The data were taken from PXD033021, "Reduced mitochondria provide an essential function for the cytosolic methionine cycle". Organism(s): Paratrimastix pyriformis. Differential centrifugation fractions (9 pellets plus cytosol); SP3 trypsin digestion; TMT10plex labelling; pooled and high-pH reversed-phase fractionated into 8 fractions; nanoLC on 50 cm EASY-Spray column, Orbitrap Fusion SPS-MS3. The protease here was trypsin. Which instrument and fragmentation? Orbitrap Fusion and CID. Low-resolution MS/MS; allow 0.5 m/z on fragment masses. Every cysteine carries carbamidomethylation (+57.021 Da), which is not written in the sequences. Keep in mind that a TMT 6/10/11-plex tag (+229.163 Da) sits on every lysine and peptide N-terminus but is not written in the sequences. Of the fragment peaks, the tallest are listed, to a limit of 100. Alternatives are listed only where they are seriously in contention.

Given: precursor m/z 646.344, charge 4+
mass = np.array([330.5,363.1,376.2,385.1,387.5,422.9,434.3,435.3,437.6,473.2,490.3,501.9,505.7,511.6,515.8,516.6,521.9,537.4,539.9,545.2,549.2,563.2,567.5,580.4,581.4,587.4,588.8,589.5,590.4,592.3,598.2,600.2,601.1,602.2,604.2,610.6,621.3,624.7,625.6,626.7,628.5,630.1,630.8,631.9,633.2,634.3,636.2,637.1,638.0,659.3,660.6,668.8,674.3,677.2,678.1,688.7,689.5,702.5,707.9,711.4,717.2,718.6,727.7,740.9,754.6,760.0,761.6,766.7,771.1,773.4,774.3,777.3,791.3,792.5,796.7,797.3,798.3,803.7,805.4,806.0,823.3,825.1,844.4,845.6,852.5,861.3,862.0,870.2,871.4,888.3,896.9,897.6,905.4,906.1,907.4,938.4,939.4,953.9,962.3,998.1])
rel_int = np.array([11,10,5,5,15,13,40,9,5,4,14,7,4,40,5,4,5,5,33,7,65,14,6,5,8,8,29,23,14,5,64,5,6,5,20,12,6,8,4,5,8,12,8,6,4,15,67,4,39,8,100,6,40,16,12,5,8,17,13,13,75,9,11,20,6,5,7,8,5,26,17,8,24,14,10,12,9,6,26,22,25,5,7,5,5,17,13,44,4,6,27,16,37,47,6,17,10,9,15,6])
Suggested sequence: FLVAIAEGVHHQLFNNEAGMR - very strong
Formula: C113[13C]4H181N32[15N]O31S | Intensity explained: 46% | Cleavages seen: 15 of 20 | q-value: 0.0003 | Species: Paratrimastix pyriformis | Order not fixed by the main ion series: F1-L2, G8-V9, G19-R21
Labelled peaks: 363.1 y3+; 434.3 y4+; 435.3 y4+ isotope; 490.3 b2+; 511.6 b12+++; 549.2 b13+++; 563.2 y5+; 589.5 b3+; 636.2 b15+++; 660.6 b4+; 674.3 b16+++; 702.5 b11++; 717.2 b17+++; 727.7 y12++; 773.4 y7-H2O+ or b5+; 791.3 y7+; 792.5 y7+ isotope; 805.4 y14++; 870.2 y15++; 905.4 y16++; 938.4 y8+; 939.4 y8+ isotope; 962.3 y17++